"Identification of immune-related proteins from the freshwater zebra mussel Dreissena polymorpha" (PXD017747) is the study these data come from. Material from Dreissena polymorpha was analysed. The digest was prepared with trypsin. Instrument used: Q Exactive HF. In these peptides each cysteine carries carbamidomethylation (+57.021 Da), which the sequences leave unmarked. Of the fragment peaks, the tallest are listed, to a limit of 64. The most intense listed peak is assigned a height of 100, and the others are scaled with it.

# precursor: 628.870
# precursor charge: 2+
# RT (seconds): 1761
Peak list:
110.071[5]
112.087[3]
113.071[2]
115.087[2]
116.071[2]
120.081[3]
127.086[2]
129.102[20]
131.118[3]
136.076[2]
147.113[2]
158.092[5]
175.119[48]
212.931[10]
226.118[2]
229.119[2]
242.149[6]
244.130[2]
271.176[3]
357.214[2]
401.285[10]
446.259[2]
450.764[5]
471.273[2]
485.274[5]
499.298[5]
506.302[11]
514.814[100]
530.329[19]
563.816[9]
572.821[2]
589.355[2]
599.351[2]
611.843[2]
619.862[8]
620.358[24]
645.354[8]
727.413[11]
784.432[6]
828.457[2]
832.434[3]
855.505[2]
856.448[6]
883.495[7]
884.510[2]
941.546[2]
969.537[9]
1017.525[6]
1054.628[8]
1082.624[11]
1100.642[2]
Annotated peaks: 175.119 [y1+ +R], 401.285 [y3+ +LI], 530.329 [y4+ +E], 645.354 [y5+ +D], 450.764 [y7++ +VR], 514.814 [y8++ +K], 229.119 [b2+ +LD], 357.214 [b3+ +K], 727.413 [b6+ +VRD], 856.448 [b7+ +E], 969.537 [b8+ +L], 485.274 [b8++], 1082.624 [b9+ +I], 158.092 [y1-NH3+], 271.176 [y2-NH3+], 784.432 [y6-NH3+], 883.495 [y7-NH3+], 506.302 [y8-NH3++], 563.816 [y9-NH3++], 828.457 [a7+], 941.546 [a8+], 1054.628 [a9+], 619.862 [p-H2O++], 620.358 [p-NH3++], 244.130 [DK internal], 499.298 [DKVR internal], 112.087 [immonium R-NH3]
Peptide call: LDKVRDELIR 99%
Modified residues: none
Calculated mass: 1255.7248 Da
Bond coverage: 7 of 9
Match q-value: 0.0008
Protein match: Coactosin-like protein (DPMN_170267, A0A9D4DYX7)
Position in protein: 123-132
Organism: Dreissena polymorpha